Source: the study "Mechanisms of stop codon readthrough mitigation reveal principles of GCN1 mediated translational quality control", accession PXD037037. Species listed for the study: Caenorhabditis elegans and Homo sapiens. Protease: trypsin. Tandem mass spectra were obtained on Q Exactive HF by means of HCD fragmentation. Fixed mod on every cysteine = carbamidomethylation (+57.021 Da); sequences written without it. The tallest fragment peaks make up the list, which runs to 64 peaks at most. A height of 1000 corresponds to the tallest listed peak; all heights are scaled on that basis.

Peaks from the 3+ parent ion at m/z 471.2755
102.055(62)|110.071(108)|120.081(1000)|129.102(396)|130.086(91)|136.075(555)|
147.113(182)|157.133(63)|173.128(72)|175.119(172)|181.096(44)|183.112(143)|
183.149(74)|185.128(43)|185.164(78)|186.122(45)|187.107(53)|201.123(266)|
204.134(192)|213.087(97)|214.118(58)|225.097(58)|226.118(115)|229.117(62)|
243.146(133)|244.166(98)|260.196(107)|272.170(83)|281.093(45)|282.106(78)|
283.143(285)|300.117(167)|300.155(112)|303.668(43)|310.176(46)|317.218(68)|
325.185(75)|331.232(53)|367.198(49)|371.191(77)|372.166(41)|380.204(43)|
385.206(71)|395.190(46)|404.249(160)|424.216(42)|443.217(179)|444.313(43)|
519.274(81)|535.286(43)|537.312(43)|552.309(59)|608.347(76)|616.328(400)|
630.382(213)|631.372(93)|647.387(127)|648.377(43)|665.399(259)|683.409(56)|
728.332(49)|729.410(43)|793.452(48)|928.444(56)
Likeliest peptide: EVVNKLIPDSIGK [firm]
Mods: none | Molecular formula: C63H110N16O20 | Theoretical neutral mass: 1410.8082 Da | Matched intensity: 37% | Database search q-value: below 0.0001 | Protein match: Small ribosomal subunit protein eS1 (RPS3A, P61247) | Protein positions: 183-195 | Species: Homo sapiens | Precursor neutral mass: 1410.805 Da | Order not shown by the fragments: E1-V2, V3-L6
Labelled peaks: 102.055 [a1] | 129.102 [y1-H2O] | 130.086 [y1-NH3] | 147.113 [y1] | 186.122 [y2-H2O] | 187.107 [y2-NH3] | 201.123 [a2] | 204.134 [y2] | 229.117 [b2] | 282.106 [internal PDS-H2O] | 300.117 [internal PDS] | 300.155 [y6-NH3^2] | 310.176 [b3-H2O] | 317.218 [y3] | 404.249 [y4] | 424.216 [b4-H2O] | 519.274 [y5] | 552.309 [b5-H2O] | 616.328 [y6] | 665.399 [b6-H2O] | 683.409 [b6] | 729.410 [y7]